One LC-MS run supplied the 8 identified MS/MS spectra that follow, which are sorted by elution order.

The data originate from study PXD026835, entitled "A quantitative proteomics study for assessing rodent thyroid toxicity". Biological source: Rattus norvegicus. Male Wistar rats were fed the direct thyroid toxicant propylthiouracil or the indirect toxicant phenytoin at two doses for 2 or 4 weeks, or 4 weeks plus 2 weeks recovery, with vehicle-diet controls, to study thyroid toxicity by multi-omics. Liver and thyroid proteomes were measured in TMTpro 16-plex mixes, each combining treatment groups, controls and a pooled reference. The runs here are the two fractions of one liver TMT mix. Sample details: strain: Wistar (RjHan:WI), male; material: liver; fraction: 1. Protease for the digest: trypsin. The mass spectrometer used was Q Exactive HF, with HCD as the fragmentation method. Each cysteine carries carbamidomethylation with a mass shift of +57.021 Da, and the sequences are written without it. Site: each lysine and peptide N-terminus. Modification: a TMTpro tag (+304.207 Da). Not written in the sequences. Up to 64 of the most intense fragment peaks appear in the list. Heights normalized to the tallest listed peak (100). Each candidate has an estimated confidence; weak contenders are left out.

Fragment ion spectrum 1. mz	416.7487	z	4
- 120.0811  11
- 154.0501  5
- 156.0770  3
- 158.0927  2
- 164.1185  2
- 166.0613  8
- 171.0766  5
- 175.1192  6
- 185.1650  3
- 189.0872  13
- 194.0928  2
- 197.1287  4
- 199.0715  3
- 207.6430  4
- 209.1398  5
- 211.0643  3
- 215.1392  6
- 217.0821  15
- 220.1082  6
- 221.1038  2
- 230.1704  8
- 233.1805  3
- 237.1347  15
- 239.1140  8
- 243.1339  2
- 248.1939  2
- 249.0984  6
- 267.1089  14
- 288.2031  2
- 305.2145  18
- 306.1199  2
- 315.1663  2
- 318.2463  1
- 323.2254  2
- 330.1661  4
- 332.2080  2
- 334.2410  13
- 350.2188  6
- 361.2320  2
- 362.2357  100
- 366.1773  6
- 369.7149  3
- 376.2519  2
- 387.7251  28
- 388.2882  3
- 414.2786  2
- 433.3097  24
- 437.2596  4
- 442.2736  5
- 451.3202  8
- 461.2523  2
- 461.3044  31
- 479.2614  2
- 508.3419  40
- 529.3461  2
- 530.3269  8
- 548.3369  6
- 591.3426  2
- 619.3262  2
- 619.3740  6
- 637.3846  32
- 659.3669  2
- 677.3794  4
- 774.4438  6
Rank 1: GVSEIVHEGK at M+1 (confidence 99%)
Modified residues: only the fixed ones; Protein: Fatty acid-binding protein, liver (Fabp1, P02692)
Labelled peaks: 362.24 is b1, 508.34 is y2, 637.38 is y3, 461.30 is b2, 387.73 is y4++, 433.31 is a2, 305.21 is whole tag, 237.13 is VH internal, 217.08 is SE internal, 267.11 is HE internal, 189.09 is SE-CO internal, 334.24 is a1, 530.33 is b3-H2O, 451.32 is y1, 239.11 is HE-CO internal, 774.44 is y4, 548.34 is b3, 249.10 is HE-H2O internal, 619.37 is y3-H2O, 215.14 is EI-CO internal, 350.22 is IVH internal, 366.18 is VHE internal, 209.14 is VH-CO internal, 330.17 is SEI internal, 437.26 is y5++, 677.38 is b4, 199.07 is SE-H2O internal, 243.13 is EI internal, 659.37 is b4-H2O, 479.26 is EIVH internal

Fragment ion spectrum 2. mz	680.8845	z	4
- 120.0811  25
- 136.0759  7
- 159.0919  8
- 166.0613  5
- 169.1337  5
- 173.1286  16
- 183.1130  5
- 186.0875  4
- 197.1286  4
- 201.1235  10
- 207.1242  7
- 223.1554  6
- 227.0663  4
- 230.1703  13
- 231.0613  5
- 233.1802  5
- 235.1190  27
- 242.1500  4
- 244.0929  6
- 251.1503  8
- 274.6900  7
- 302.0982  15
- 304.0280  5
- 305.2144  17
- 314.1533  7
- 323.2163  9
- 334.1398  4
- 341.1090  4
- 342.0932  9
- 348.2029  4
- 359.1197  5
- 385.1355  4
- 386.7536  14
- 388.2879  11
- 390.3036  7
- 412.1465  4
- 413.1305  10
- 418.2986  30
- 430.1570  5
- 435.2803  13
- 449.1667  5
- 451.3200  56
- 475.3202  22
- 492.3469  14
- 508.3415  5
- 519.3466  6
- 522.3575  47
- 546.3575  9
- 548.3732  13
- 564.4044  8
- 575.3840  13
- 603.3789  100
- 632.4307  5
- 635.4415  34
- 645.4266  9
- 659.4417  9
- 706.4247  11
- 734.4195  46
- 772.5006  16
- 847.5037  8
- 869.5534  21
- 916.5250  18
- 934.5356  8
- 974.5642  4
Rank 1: LGQMLSIQDDAFINPHLAK at M+1 (confidence 99%)
Modified residues: only the fixed ones; Protein: Atypical kinase COQ8A, mitochondrial (Coq8a, Q5BJQ0)
Labelled peaks: 603.38 is b3, 451.32 is y1, 522.36 is y2, 734.42 is b4, 635.44 is y3, 418.30 is b1, 235.12 is PH internal, 120.08 is imm. F, 475.32 is b2, 869.55 is y5, 916.53 is b6-H2O, 305.21 is whole tag, 173.13 is LS-CO internal, 772.50 is y4, 302.10 is DDA internal, 386.75 is y4++, 575.38 is a3, 435.28 is y5++, 706.42 is a4, 201.12 is LS internal, 847.50 is b5, 934.54 is b6, 251.15 is HL internal, 390.30 is a1, 207.12 is PH-CO internal, 223.16 is HL-CO internal, 244.09 is QD internal, 449.17 is DDAF internal, 359.12 is QDD internal, 231.06 is DD internal, 430.16 is QDDA internal, 183.11 is LS-H2O internal, 186.09 is GQ internal, 348.20 is PHL internal, 334.14 is DAF internal, 242.15 is IQ internal

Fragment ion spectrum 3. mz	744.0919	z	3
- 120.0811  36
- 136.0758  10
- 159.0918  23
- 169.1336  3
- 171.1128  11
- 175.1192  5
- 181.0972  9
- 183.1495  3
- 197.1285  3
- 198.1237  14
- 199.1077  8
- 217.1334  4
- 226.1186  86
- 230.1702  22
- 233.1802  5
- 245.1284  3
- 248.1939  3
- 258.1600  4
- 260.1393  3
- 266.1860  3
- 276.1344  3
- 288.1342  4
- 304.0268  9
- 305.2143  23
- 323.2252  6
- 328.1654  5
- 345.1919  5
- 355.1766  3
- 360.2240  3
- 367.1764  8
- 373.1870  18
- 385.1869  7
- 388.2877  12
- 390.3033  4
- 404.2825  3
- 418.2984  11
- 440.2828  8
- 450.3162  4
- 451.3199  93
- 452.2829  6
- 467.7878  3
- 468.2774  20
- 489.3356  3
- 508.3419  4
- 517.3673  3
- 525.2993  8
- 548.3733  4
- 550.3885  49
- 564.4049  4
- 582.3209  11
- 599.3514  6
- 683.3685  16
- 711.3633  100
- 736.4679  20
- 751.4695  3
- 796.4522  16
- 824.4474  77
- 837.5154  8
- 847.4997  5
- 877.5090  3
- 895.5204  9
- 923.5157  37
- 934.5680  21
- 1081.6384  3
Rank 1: YGGELVPQFPTWVK at M+1 (confidence 99%)
Modified residues: only the fixed ones; Protein: Filamin B (Flnb, A0A0G2JXT8)
Labelled peaks: 711.36 is b4, 451.32 is y1, 226.12 is PQ internal, 824.45 is b5, 550.39 is y2, 923.52 is b6, 120.08 is imm. F, 305.21 is whole tag, 159.09 is imm. W, 934.57 is y5, 468.28 is b1, 736.47 is y3, 373.19 is PQF internal, 796.45 is a5, 683.37 is a4, 198.12 is PQ-CO internal, 582.32 is b3, 171.11 is PT-CO internal, 136.08 is imm. Y, 181.10 is PT-H2O internal, 895.52 is a6, 199.11 is PT internal, 367.18 is PTW-H2O internal, 837.52 is y4, 525.30 is b2, 440.28 is a1, 385.19 is PTW internal, 288.13 is TW internal, 217.13 is FP-CO internal, 260.14 is TW-CO internal, 245.13 is FP internal, 1081.64 is y6, 197.13 is VP internal, 169.13 is VP-CO internal, 467.79 is y5++, 360.22 is y3-NH3++, 276.13 is QF internal

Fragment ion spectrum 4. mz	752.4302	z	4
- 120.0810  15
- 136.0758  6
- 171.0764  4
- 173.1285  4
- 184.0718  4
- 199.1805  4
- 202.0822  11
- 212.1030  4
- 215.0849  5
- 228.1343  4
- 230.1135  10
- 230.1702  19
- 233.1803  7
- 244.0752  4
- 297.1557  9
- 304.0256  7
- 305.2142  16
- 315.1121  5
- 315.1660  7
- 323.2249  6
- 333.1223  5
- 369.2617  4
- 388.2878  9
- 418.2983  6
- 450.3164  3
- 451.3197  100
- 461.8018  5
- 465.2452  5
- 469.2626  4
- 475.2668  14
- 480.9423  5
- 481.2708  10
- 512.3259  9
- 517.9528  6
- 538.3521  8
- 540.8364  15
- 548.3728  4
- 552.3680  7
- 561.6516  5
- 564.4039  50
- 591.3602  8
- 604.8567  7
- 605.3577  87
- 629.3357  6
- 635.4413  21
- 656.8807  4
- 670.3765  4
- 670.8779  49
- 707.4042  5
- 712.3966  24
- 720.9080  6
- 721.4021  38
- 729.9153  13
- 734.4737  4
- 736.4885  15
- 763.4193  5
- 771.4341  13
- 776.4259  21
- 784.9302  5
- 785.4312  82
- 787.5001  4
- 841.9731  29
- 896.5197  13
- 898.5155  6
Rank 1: KAGGTGEMTQLLNSLCTAIK at M+1 (confidence 99%)
Modified residues: only the fixed ones; Protein: Fructose-1,6-bisphosphatase 1 (Fbp1, P19112)
Labelled peaks: 451.32 is y1, 605.36 is b7++, 785.43 is b10++, 564.40 is y2, 670.88 is b8++, 721.40 is b9++, 841.97 is b11++, 712.40 is b9-H2O++, 635.44 is y3, 776.43 is b10-H2O++, 305.21 is whole tag, 540.84 is b6++, 736.49 is y4, 896.52 is y5, 202.08 is NS internal, 230.11 is TQ internal, 512.33 is b5++, 297.16 is LNS-H2O internal, 315.17 is LNS internal, 898.52 is b12++, 315.11 is CTA-H2O internal, 461.80 is b4++, 333.12 is CTA internal, 228.13 is LN internal, 369.26 is b1++, 212.10 is TQ-H2O internal, 184.07 is NS-H2O internal

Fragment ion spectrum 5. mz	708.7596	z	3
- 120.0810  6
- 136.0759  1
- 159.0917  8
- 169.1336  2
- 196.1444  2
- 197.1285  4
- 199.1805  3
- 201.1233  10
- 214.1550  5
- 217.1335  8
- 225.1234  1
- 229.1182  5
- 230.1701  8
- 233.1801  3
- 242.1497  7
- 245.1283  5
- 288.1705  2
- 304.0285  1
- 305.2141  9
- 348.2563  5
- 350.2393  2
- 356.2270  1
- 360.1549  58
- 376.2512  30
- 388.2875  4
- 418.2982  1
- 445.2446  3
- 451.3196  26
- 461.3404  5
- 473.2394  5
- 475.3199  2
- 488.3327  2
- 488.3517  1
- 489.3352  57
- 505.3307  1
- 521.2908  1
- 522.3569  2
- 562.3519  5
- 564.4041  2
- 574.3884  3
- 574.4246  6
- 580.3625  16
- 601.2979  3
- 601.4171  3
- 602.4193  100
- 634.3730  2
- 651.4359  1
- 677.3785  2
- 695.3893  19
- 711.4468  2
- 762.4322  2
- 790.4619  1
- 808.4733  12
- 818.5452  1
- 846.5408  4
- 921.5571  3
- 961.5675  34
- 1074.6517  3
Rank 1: AILPFDIQIIDEK at M+1 (confidence 99%)
Modified residues: only the fixed ones; Protein: medium-chain acyl-CoA ligase (Acsm1, A0A0G2K125)
Labelled peaks: 602.42 is b3, 360.15 is PFD internal, 489.34 is b2, 961.57 is b6, 376.25 is b1, 451.32 is y1, 695.39 is y3, 580.36 is y2, 808.47 is y4, 201.12 is DI-CO internal, 305.21 is whole tag, 217.13 is PF-CO internal, 242.15 is IQ internal, 120.08 is imm. F, 574.42 is a3, 245.13 is PF internal, 461.34 is a2, 473.24 is LPFD internal, 348.26 is a1, 214.16 is IQ-CO internal, 229.12 is DI internal, 562.35 is y2-H2O, 846.54 is b5, 921.56 is y5, 1074.65 is b7, 601.30 is PFDIQ internal, 677.38 is y3-H2O, 818.55 is a5, 790.46 is y4-H2O

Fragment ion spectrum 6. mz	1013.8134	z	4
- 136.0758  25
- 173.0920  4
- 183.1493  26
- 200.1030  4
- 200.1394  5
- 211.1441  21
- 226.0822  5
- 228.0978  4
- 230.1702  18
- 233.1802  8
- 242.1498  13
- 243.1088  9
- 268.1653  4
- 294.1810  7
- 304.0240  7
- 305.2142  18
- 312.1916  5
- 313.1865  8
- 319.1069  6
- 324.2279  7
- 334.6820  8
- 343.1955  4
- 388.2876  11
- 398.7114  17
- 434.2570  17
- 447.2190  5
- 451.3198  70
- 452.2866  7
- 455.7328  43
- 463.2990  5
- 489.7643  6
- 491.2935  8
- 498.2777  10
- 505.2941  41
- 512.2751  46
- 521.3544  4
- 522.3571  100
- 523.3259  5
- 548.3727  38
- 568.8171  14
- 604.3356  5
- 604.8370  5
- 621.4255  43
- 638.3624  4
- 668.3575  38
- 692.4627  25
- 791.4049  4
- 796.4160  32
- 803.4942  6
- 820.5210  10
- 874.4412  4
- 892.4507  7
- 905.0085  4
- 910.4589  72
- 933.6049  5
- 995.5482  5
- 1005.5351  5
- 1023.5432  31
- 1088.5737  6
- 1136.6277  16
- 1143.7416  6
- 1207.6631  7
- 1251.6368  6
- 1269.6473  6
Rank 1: EAYQNILATGCIPLTLGGDHTITYPILQAVAK at M+2 (confidence 90%)
Modified residues: only the fixed ones; Protein: Guanidino acid hydrolase, mitochondrial (Agmat, Q0D2L3)
Labelled peaks: 522.36 is y2, 910.46 is b5, 451.32 is y1, 621.43 is y3, 505.29 is b2, 668.36 is b3, 796.42 is b4, 1023.54 is b6, 183.15 is IP-CO internal, 692.46 is y4, 136.08 is imm. Y, 211.14 is IP internal, 305.21 is whole tag, 434.26 is b1, 1136.63 is b7, 242.15 is LQ internal, 820.52 is y5, 243.11 is QN internal, 313.19 is LQA internal, 324.23 is IPL internal, 1207.66 is b8, 294.18 is PLT-H2O internal, 452.29 is PILQ internal, 892.45 is b5-H2O, 1143.74 is y8, 319.11 is TGC internal, 803.49 is y5-NH3, 312.19 is PLT internal, 933.60 is y6, 1005.54 is b6-H2O, 995.55 is a6, 523.33 is PILQA internal, 200.10 is QA internal, 343.20 is LATG internal, 173.09 is AT internal

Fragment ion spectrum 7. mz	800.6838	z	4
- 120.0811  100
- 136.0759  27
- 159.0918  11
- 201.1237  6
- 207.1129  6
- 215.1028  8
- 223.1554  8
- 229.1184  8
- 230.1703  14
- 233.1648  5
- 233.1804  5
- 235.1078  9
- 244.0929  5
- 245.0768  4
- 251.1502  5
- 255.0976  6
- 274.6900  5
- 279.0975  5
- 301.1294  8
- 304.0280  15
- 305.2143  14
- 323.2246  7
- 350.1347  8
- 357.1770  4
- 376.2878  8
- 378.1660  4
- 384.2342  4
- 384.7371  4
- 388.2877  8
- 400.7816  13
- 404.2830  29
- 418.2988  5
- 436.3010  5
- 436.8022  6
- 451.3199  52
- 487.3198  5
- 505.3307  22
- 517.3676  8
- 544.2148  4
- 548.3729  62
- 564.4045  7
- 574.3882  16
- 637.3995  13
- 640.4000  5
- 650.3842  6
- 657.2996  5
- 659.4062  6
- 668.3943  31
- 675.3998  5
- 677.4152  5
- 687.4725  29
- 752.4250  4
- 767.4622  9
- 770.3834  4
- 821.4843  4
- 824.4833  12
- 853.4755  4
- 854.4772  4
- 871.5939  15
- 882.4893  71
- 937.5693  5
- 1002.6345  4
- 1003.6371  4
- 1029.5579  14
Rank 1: VTYVDFLAYDILDQYHIFEPK at M+2 (confidence 99%)
Modified residues: only the fixed ones
Labelled peaks: 120.08 is imm. F, 882.49 is b5, 548.37 is y2, 451.32 is y1, 668.39 is b3, 404.28 is b1, 136.08 is imm. Y, 505.33 is b2, 305.21 is whole tag, 1029.56 is b6, 824.48 is y4, 767.46 is b4, 235.11 is AY internal, 229.12 is DI internal, 215.10 is VD internal, 350.13 is AYD internal, 376.29 is a1, 301.13 is YH internal, 223.16 is HI-CO internal, 650.38 is b3-H2O, 659.41 is y3-H2O, 207.11 is AY-CO internal, 201.12 is DI-CO internal, 487.32 is b2-H2O, 640.40 is a3, 251.15 is HI internal, 244.09 is DQ internal, 677.42 is y3, 279.10 is YD internal, 937.57 is y5, 274.69 is y2++, 378.17 is YVD internal, 544.21 is DQYH internal, 357.18 is LDQ internal

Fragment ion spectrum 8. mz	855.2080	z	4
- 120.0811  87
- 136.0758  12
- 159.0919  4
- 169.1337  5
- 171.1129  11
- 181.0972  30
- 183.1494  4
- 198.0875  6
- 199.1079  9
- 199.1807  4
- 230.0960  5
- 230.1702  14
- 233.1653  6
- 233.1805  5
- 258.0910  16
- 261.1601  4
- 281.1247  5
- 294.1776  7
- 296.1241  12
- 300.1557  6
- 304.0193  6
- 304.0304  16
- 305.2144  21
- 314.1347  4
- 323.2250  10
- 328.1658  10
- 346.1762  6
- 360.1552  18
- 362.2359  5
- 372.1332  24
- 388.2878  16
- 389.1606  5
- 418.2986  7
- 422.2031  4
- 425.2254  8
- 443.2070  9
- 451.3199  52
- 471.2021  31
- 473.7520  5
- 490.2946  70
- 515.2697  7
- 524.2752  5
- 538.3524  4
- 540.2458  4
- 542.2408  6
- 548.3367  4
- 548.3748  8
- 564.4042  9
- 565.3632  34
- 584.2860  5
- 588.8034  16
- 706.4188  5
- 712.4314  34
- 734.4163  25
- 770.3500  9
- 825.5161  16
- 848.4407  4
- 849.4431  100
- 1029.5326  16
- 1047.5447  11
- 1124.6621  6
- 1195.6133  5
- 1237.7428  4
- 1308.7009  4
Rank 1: GQPFDPTFLIGCAPCNVIADILFNK at M+2 (confidence 90%)
Modified residues: only the fixed ones; Protein: Cytochrome P450 2E1 (Cyp2e1, P05182)
Labelled peaks: 849.44 is b5, 120.08 is imm. F, 490.29 is b2, 451.32 is y1, 565.36 is y2, 712.43 is y3, 471.20 is PCNV internal, 181.10 is PT-H2O internal, 734.42 is b4, 372.13 is PCN internal, 305.21 is whole tag, 360.16 is PFD internal, 825.52 is y4, 1029.53 is b7-H2O, 258.09 is PC internal, 296.12 is DPT-H2O internal, 171.11 is IG internal, 1047.54 is b7, 328.17 is PTF-H2O internal, 199.11 is PT internal, 1124.66 is y7, 233.17 is FL-CO internal, 300.16 is IAD internal, 346.18 is PTF internal, 584.29 is PCNVI internal, 706.42 is a4, 230.10 is PC-CO internal, 362.24 is b1, 1237.74 is y8, 314.13 is DPT internal, 261.16 is FL internal, 548.34 is y2-NH3